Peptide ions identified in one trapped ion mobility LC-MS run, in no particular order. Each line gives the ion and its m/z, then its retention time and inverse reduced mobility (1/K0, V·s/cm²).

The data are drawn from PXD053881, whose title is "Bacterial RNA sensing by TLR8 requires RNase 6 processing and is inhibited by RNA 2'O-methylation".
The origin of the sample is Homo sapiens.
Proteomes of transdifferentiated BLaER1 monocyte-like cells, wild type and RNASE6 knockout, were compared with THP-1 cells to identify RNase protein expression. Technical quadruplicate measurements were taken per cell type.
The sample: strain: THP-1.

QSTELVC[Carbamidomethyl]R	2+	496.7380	10.7	0.816
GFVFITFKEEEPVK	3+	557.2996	69.9	0.845
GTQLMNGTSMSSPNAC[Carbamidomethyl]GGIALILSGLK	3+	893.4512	89.0	1.110
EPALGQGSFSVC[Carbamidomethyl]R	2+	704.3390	44.1	0.975
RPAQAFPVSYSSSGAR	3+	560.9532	27.5	0.831
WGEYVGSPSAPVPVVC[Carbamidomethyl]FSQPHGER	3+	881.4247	71.0	0.944
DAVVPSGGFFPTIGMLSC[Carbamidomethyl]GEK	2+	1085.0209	87.8	1.207
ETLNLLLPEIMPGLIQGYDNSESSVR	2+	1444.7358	93.9	1.398
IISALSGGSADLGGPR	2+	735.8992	49.6	0.986
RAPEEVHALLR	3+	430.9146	19.4	0.747
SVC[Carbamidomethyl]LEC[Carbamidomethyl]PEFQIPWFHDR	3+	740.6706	84.4	0.891
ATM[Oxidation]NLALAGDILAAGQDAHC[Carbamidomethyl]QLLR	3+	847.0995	80.6	1.121
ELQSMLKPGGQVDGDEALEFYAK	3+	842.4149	71.5	0.948
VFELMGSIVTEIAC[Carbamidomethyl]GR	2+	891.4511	90.5	1.130
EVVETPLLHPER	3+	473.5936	39.4	0.823
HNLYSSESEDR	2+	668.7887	7.5	0.950
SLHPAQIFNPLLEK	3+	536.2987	66.9	0.769
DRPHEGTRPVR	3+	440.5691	2.7	0.778
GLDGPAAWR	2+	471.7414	34.2	0.778
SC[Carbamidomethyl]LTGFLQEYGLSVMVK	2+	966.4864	88.6	1.168
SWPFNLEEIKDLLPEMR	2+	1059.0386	92.5	1.251
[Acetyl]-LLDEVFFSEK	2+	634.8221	86.9	0.930
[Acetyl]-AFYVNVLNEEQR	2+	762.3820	72.9	1.031
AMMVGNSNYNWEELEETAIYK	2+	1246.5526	82.2	1.284
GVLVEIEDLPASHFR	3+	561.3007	73.1	0.854
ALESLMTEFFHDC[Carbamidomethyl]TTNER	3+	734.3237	82.9	0.896
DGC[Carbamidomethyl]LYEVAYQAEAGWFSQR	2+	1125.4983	87.7	1.223
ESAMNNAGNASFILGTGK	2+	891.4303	56.2	1.096
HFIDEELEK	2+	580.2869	27.9	0.890
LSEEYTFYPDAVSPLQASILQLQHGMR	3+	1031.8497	87.8	1.181
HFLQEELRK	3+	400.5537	15.3	0.720
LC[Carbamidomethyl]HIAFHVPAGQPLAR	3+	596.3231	49.0	0.850
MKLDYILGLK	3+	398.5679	68.0	0.740
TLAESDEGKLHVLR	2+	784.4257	26.8	1.057
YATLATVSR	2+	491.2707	22.9	0.828
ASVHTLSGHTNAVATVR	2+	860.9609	13.8	1.085
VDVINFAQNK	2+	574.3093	46.1	0.896
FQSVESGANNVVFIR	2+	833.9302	60.4	1.041
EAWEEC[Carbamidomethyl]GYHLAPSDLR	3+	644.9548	56.9	0.848
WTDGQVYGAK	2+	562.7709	22.1	0.862
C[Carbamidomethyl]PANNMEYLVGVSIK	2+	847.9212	70.2	1.095
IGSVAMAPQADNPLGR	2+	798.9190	51.8	1.047
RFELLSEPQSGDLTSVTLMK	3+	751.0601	76.4	0.903
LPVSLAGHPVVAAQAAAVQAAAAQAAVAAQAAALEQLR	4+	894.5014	91.7	1.004
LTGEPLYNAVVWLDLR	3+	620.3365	90.3	0.870
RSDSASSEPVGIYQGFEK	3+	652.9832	43.2	0.878
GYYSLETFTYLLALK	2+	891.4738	92.0	1.180
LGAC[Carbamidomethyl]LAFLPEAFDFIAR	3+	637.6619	94.6	0.890
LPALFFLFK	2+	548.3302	91.2	0.864
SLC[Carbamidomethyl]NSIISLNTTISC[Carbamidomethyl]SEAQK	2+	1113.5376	70.8	1.219
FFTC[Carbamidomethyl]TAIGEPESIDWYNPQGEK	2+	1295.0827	80.5	1.294
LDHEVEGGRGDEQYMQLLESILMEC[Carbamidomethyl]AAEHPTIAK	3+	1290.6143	88.1	1.386
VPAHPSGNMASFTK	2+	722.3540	21.7	0.984
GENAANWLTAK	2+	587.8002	40.1	0.875
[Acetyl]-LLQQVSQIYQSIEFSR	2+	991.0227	92.7	1.208
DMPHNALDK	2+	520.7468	11.2	0.838
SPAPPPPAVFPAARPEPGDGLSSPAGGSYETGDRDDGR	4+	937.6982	58.2	1.012
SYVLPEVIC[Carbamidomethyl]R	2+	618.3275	61.3	0.912
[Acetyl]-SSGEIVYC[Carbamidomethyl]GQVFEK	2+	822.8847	59.5	1.036
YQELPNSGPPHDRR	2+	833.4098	9.9	1.043
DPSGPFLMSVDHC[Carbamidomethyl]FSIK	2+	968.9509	77.6	1.204
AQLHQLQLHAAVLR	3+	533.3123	36.9	0.803
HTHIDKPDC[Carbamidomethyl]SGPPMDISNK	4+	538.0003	19.3	0.808
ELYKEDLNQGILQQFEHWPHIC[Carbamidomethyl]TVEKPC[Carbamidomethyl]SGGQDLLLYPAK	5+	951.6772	84.4	1.102
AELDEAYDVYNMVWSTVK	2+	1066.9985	90.8	1.185
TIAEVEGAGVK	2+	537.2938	21.8	0.849
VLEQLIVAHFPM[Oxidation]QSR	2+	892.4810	67.8	1.159